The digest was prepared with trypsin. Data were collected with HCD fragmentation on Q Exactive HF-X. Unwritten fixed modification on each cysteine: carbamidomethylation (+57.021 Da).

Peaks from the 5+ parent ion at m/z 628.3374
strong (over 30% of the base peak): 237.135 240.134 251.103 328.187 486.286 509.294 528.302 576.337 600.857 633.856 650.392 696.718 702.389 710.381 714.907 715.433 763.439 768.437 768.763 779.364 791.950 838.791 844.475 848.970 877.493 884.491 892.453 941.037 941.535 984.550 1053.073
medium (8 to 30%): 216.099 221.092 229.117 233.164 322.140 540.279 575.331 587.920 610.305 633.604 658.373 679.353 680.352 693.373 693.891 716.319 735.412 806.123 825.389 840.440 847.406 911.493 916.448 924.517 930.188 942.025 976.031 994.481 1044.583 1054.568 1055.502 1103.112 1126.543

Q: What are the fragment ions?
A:
486.286	y8 2+
600.857	y10 2+
650.392	y11 2+
714.907	y12 2+
763.439	y13 2+
509.294	y13 3+
791.950	y14 2+
528.302	y14 3+
848.970	y15 2+
884.491	y16 2+
941.037	y17 2+
984.550	y18 2+
1053.073	y19 2+
702.389	y19 3+
735.412	y20 3+
768.437	y21 3+
806.123	y22 3+
844.475	y23 3+
877.493	y24 3+
930.188	y26 3+
976.031	y18-NH3 2+
916.448	b9-H2O
322.140	a3
221.092	YG internal
229.117	DI internal
237.135	VH internal
328.187	VDI internal
941.535	y17 2+ M+1

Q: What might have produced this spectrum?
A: ADYGTVDIVVHSLANGPEVTKPLLETSRR
Probability correct: 0.99
Close rivals: -

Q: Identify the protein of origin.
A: Enoyl-(Acyl carrier protein) reductase (Esi_0036_0144, D8LLF7), residues 170 to 198.

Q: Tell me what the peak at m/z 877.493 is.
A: m/z 877.493 is assigned as y24 3+, that is, the last 24 residues (VDIVVHSLANGPEVTKPLLETSRR), charge 3+.

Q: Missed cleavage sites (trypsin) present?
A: Yes, 1; the enzyme did not cut after R28.

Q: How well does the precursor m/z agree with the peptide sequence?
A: -0.3 ppm, based on a calculated m/z of 628.3376.